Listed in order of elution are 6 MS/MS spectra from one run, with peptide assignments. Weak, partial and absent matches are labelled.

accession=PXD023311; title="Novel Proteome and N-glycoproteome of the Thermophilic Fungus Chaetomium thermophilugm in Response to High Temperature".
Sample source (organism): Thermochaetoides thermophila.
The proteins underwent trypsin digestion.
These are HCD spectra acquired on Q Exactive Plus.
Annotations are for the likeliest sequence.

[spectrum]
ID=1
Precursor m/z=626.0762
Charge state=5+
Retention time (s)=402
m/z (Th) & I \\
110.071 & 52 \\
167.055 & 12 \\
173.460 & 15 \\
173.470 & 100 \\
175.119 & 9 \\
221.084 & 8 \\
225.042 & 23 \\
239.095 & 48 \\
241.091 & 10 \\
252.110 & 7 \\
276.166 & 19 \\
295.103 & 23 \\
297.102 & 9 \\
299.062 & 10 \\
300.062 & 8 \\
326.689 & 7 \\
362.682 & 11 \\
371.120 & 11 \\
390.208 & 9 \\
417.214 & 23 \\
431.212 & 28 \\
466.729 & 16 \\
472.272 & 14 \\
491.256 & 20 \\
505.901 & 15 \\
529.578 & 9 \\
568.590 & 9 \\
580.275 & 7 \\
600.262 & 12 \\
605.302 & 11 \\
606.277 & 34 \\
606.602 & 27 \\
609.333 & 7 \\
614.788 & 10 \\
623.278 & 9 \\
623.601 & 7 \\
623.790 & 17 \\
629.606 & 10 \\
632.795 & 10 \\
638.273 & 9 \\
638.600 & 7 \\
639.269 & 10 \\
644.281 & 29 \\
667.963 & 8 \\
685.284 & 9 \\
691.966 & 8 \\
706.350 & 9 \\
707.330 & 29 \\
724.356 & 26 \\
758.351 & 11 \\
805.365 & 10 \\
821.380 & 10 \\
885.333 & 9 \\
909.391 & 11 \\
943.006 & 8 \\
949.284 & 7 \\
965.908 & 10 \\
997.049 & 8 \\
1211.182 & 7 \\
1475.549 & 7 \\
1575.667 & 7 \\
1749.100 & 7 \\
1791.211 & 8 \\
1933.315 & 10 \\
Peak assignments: [(175.119, "y1 +R"), (276.166, "y2 +T"), (390.208, "y3 +N"), (491.256, "y4 +T"), (606.277, "y5 +N[Deamidated]"), (707.330, "y6 +T"), (821.380, "y7 +N"), (472.272, "b2 +[TMT6plex]-QN"), (609.333, "b3 +H"), (724.356, "b4 +D"), (362.682, "b4^2+"), (431.212, "b5^2+ +H"), (466.729, "b6^2+ +A"), (632.795, "b10^2+"), (758.351, "b12^2+ +HN"), (505.901, "b12^3+"), (529.578, "b13^3+ +A"), (965.908, "b16^2+ +DDN"), (644.281, "b16^3+"), (667.963, "b17^3+ +A"), (706.350, "b4-H2O"), (580.275, "b9-H2O^2+"), (623.790, "b10-H2O^2+"), (252.110, "internal NH"), (110.071, "immonium H")]
Peptide candidates:
#1 [TMT6plex]-QNHDHASGTSHNADDNASNTNTN[Deamidated]TNTR with an M+2 precursor (prob. 0.55)
#2 [TMT6plex]-QNHDHASGTSHNADDNASNTN[Deamidated]TNTNTR with an M+2 precursor (prob. 0.30)

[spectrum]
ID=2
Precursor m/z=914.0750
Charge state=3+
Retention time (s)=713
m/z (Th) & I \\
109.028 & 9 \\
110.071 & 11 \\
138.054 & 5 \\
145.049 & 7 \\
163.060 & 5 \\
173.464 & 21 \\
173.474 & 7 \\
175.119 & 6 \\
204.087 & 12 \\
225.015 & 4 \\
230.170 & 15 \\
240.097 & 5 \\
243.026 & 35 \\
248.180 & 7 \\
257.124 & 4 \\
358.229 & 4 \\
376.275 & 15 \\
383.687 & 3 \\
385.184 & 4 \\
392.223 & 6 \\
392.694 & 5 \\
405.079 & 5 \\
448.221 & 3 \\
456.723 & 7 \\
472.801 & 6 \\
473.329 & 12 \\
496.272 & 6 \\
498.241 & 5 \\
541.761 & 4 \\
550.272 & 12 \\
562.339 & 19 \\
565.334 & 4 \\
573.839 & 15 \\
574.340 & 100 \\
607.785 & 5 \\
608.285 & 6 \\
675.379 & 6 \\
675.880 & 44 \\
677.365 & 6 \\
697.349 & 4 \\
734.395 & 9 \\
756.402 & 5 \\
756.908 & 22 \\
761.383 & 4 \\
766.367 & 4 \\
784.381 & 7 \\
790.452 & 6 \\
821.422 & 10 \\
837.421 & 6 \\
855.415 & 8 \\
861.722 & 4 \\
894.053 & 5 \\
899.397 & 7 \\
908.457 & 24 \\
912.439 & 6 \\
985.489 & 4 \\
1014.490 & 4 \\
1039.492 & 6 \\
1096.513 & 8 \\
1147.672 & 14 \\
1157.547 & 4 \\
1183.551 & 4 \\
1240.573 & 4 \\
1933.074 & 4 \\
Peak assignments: [(376.275, "y1 +K[TMT6plex]"), (562.339, "y3 +GE"), (677.365, "y4 +N[Deamidated]"), (734.395, "y5 +G"), (821.422, "y6 +S"), (908.457, "y7 +S"), (1039.492, "y8 +M"), (1096.513, "y9 +G"), (1183.551, "y10 +S"), (1240.573, "y11 +G"), (496.272, "b2 +[TMT6plex]-EH"), (697.349, "b5 +SGG"), (784.381, "b6 +S"), (392.694, "b6^2+"), (855.415, "b7 +A"), (912.439, "b8 +G"), (456.723, "b8^2+"), (1157.547, "b11 +TSG"), (607.785, "b12^2+ +G"), (766.367, "b6-H2O"), (383.687, "b6-H2O^2+"), (498.241, "b9-H2O^2+"), (541.761, "b10-H2O^2+"), (110.071, "immonium H"), (230.170, "tag ion"), (608.285, "b12^2+ iso1")]
Peptide candidates:
#1 [TMT6plex]-EHSGGSAGTSGGGGGN[Deamidated]GSGMSSGN[Deamidated]GEK[TMT6plex] (prob. 0.85)
#2 [TMT6plex]-EHSGGSAGTSGGGGGNGSGMSSGN[Deamidated]GEK[TMT6plex] with an M+1 precursor (prob. 0.05)
Either deamidation, or the instrument picked a heavier isotope.

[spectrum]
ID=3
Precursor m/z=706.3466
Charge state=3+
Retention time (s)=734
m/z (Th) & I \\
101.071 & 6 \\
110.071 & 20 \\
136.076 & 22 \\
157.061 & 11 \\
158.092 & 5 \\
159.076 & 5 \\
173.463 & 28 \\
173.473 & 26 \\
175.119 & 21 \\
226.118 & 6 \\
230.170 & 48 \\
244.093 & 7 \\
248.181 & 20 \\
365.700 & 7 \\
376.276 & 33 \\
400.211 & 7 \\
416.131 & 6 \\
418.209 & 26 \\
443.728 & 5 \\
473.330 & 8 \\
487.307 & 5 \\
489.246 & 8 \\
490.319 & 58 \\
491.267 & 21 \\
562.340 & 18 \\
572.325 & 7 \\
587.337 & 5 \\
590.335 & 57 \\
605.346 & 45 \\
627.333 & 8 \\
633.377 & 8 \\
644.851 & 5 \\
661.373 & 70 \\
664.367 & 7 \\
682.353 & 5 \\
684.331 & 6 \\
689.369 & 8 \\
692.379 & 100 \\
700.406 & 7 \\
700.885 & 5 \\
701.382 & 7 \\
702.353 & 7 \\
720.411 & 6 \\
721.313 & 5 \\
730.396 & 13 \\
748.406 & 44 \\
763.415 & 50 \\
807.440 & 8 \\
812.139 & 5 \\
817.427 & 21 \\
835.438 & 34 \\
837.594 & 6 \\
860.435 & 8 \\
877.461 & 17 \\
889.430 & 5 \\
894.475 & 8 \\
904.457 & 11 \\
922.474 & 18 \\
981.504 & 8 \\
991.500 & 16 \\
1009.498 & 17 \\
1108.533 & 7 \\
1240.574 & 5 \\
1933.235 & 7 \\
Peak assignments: [(376.276, "y1 +K[TMT6plex]"), (490.319, "y2 +N"), (605.346, "y3 +D"), (692.379, "y4 +S"), (763.415, "y5 +A"), (877.461, "y6 +N"), (991.500, "y7 +N"), (491.267, "b3 +[TMT6plex]-SSS"), (590.335, "b4 +V"), (661.373, "b5 +A"), (748.406, "b6 +S"), (835.438, "b7 +S"), (922.474, "b8 +S"), (1009.498, "b9 +S"), (587.337, "y3-H2O"), (860.435, "y6-NH3"), (572.325, "b4-H2O"), (730.396, "b6-H2O"), (817.427, "b7-H2O"), (904.457, "b8-H2O"), (562.340, "a4"), (633.377, "a5"), (720.411, "a6"), (807.440, "a7"), (894.475, "a8"), (981.504, "a9"), (159.076, "internal AS"), (230.170, "tag ion")]
Peptide candidates:
#1 [TMT6plex]-SSSVASSSSN[Deamidated]NNASDNK[TMT6plex] with an M+2 precursor (prob. 0.45)
#2 [TMT6plex]-SSSVASSSSNN[Deamidated]NASDNK[TMT6plex] with an M+2 precursor (prob. 0.30)
#3 [TMT6plex]-SSSVASSSSNNNASDNK[TMT6plex] with an M+3 precursor (prob. 0.15)
Either deamidation, or the instrument picked a heavier isotope.

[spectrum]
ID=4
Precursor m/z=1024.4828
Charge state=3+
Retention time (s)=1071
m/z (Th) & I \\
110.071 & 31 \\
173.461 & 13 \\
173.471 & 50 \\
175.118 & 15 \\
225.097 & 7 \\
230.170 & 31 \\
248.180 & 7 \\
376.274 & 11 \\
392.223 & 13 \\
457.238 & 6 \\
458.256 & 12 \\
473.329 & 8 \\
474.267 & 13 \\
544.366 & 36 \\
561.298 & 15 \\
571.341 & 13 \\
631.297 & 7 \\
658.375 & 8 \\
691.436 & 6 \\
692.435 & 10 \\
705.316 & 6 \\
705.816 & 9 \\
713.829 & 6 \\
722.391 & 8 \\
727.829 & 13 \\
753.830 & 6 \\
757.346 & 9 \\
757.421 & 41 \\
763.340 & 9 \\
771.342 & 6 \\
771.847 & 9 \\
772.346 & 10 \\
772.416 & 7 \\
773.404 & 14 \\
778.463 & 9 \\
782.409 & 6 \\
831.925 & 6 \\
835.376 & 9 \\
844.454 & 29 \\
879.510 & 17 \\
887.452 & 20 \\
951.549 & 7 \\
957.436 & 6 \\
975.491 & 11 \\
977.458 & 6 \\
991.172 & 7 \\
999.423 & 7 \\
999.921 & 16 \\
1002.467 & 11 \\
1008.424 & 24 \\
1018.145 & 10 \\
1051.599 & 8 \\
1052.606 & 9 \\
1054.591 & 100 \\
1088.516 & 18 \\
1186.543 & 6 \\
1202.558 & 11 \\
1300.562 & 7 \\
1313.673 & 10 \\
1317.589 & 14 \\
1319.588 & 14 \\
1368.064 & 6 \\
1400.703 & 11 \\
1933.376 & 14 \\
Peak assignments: [(175.118, "y1 +R"), (474.267, "y4 +PTT"), (561.298, "y5 +S"), (757.421, "y7 +PV"), (844.454, "y8 +S"), (1054.591, "y10 +PI"), (1313.673, "y13 +GSD"), (1400.703, "y14 +S"), (458.256, "b3 +[TMT6plex]-GGN"), (571.341, "b4 +L"), (658.375, "b5 +S"), (773.404, "b6 +N[Deamidated]"), (887.452, "b7 +N"), (1088.516, "b9 +SN"), (1202.558, "b10 +N"), (1317.589, "b11 +D"), (727.829, "b12^2+ +H"), (771.342, "b13^2+ +S"), (835.376, "b14^2+ +Q"), (1008.424, "b18^2+"), (457.238, "y4-NH3"), (957.436, "b8-NH3"), (1300.562, "b11-NH3"), (999.423, "b18-H2O^2+"), (999.921, "b18-NH3^2+"), (1018.145, "precursor-NH3^3+"), (225.097, "internal HS"), (110.071, "immonium H"), (230.170, "tag ion"), (771.847, "b13^2+ iso1"), (772.346, "b13^2+ iso2")]
Peptide candidates:
#1 [TMT6plex]-GGNLSN[Deamidated]NSNNDHSQSGSDPISPVSPTTR with an M+2 precursor (prob. 0.50)
#2 [TMT6plex]-GGNLSNN[Deamidated]SNNDHSQSGSDPISPVSPTTR with an M+2 precursor (prob. 0.35)

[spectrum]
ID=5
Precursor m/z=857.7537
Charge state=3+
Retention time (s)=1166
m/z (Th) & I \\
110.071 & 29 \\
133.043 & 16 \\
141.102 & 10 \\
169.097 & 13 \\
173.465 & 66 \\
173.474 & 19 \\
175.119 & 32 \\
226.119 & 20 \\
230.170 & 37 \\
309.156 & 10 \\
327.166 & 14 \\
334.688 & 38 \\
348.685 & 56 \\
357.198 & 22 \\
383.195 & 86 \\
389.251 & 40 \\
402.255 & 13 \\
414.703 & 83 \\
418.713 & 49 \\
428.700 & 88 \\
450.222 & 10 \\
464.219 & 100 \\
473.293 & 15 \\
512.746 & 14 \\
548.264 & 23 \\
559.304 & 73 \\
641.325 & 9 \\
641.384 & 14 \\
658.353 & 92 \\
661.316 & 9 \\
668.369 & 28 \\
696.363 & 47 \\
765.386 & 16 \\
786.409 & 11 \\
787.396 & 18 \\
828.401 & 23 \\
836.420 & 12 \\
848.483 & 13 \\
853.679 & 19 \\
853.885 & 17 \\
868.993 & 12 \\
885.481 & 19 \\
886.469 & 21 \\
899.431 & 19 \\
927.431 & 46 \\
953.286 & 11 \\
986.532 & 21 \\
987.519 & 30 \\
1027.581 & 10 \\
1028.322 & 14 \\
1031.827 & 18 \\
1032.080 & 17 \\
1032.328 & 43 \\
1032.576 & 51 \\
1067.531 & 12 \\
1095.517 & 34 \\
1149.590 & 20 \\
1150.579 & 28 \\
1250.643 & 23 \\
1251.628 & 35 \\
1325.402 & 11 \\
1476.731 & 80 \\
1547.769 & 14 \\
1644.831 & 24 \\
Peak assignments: [(175.119, "y1 +R"), (389.251, "y3 +TL"), (658.353, "y6 +PGD"), (786.409, "y7 +Q"), (885.481, "y8 +V"), (986.532, "y9 +T"), (1149.590, "y10 +Y"), (1250.643, "y11 +T"), (1476.731, "y13 +PQ[Deamidated]"), (1547.769, "y14 +A"), (1644.831, "y15 +P"), (559.304, "b5"), (696.363, "b6 +H"), (348.685, "b6^2+"), (428.700, "b7^2+ +C[Carbamidomethyl]"), (927.431, "b8 +A"), (464.219, "b8^2+"), (512.746, "b9^2+ +P"), (1095.517, "b10 +A"), (548.264, "b10^2+"), (661.316, "b12^2+ +PQ[Deamidated]"), (641.325, "y6-NH3"), (765.386, "y14-H2O^2+"), (668.369, "a6"), (899.431, "a8"), (1067.531, "a10"), (141.102, "internal AP-CO"), (169.097, "internal AP"), (226.119, "internal QP"), (110.071, "immonium H"), (133.043, "immonium C(cam)"), (230.170, "tag ion")]
Peptide candidates:
#1 [TMT6plex]-SAGGGHC[Carbamidomethyl]APAPQ[Deamidated]TYTVQPGDTLR (prob. 0.85)
#2 [TMT6plex]-SAGGGHC[Carbamidomethyl]APAPQTYTVQ[Deamidated]PGDTLR (prob. 0.10)
Same sequence; the site is what is uncertain.

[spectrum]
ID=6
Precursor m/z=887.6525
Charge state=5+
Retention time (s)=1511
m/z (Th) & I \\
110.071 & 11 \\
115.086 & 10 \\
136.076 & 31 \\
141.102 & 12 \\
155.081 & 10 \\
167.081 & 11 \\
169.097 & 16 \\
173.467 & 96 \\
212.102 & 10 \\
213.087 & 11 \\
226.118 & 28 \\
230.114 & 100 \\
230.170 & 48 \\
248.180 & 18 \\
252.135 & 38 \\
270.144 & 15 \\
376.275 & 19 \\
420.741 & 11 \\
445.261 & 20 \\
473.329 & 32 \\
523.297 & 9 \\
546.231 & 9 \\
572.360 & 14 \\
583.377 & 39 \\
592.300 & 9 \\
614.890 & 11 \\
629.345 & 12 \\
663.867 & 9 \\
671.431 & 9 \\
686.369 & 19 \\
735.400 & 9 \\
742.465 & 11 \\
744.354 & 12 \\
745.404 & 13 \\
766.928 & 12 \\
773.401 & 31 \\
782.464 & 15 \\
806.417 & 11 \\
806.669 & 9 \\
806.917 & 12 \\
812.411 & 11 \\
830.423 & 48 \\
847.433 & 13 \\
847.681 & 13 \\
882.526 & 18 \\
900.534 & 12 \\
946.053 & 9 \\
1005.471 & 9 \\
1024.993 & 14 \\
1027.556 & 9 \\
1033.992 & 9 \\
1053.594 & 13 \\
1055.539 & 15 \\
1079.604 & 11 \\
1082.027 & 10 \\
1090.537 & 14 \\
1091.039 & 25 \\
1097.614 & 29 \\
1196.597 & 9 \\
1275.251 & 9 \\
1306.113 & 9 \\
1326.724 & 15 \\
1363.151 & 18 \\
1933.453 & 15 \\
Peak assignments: [(230.114, "y2 +PN"), (744.354, "y7"), (1326.724, "y10 +PQK[TMT6plex]"), (663.867, "y10^2+"), (445.261, "b3 +[TMT6plex]-TGG"), (629.345, "b5 +PS"), (686.369, "b6 +G"), (773.401, "b7 +S"), (830.423, "b8 +G"), (1055.539, "b10 +PQ"), (1033.992, "b18^2+"), (1090.537, "b19^2+ +L"), (1363.151, "b24^2+"), (212.102, "y2-H2O"), (213.087, "y2-NH3"), (812.411, "b8-H2O"), (1024.993, "b18-H2O^2+"), (1082.027, "b19-NH3^2+"), (745.404, "a7"), (252.135, "internal PAT-H2O"), (270.144, "internal PAT"), (546.231, "internal PNYGN"), (583.377, "internal PQK[TMT6plex]"), (882.526, "internal PQK[TMT6plex]PTT"), (110.071, "immonium H"), (136.076, "immonium Y"), (230.170, "tag ion"), (1091.039, "b19^2+ iso1")]
Peptide candidates:
#1 [TMT6plex]-TGGPSGSGPQQQQQQFSHLPNYGNPATLPQK[TMT6plex]PTTTNPN with an M+1 precursor (prob. 0.85)